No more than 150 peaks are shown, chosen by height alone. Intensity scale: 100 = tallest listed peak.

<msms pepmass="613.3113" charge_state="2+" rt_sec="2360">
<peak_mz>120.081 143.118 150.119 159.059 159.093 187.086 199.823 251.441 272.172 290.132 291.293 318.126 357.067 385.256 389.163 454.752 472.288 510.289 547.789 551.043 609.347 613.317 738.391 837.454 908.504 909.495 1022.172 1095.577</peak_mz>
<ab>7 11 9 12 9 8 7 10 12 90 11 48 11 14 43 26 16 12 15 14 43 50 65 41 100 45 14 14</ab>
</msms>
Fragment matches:
y2 +PR: 272.172
y3 +L: 385.256
y4 +S: 472.288
y5 +H: 609.347
y6 +E: 738.391
y7 +V: 837.454
y8 +A: 908.504
y8^2+: 454.752
y9^2+ +W: 547.789
b2 +MW: 318.126
b3 +A: 389.163
a2: 290.132
W immonium: 159.093
Hits:
1) MWAVEHSLPR [high, 99%]
Molecular formula: C55H84N16O14S
Monoisotopic mass: 1224.6074 Da
Precursor error: +0.6 ppm
Intensity explained: 69%
Bonds covered: 8 of 9
Source protein: Leucine-rich repeat-containing protein 27 (LRRC27, Q9C0I9)
Organism: Homo sapiens
Observed mass: 1224.608 Da

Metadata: Taxon: Homo sapiens. Digestion was done with trypsin. Dissociation method: HCD.